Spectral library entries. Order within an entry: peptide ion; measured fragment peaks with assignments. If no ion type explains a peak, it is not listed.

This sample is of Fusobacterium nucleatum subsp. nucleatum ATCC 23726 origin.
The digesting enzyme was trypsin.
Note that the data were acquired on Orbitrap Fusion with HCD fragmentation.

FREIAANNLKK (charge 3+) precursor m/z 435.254
BEGIN PEAKS
120.081 64.5% (Imm-F)
129.102 100.0% (y(1)-H2O)
130.086 27.9% (y(1)-NH3)
147.113 40.4% (y(1))
229.093 11.1% (int NN)
242.187 14.7% (int LK)
275.208 28.7% (y(2))
287.151 32.7% (b(2)-NH3)
304.177 24.2% (b(2))
388.292 12.3% (y(3))
405.225 31.9% (a(3))
416.194 9.7% (b(3)-NH3)
433.220 83.6% (b(3))
502.336 18.7% (y(4))
518.309 47.9% (a(4))
546.304 63.5% (b(4))
589.347 47.4% (a(5))
599.349 7.7% (y(5)-NH3)
617.343 66.8% (b(5))
688.385 16.5% (b(6))
802.422 8.3% (b(7))
END PEAKS
Assignment confidence: firm

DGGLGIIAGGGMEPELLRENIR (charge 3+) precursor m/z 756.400
BEGIN PEAKS
173.056 6.0% (b(2))
175.119 15.4% (y(1))
228.135 6.0% (int NI)
230.078 24.7% (b(3))
285.156 5.2% (int GGLG)
315.167 6.0% (a(4))
343.162 5.8% (b(4))
372.189 13.7% (a(5))
382.173 9.7% (b(5)-H2O)
400.184 25.5% (b(5))
402.247 6.5% (y(3))
457.284 5.9% (y(7)++)
485.273 11.3% (a(6))
495.257 6.1% (b(6)-H2O)
513.269 8.6% (b(6))
561.818 5.5% (y(9)-NH3++)
570.332 40.7% (y(9)++)
728.884 6.7% (y(12)++)
783.449 5.0% (y(6)-NH3)
785.906 62.5% (y(14)++)
821.424 86.8% (y(15)++)
877.967 100.0% (y(16)++)
934.509 13.6% (y(17)++)
963.019 44.2% (y(18)++)
1122.628 27.2% (y(9)-NH3)
1139.655 5.5% (y(9))
1251.671 5.4% (y(10)-NH3)
END PEAKS
Assignment confidence: firm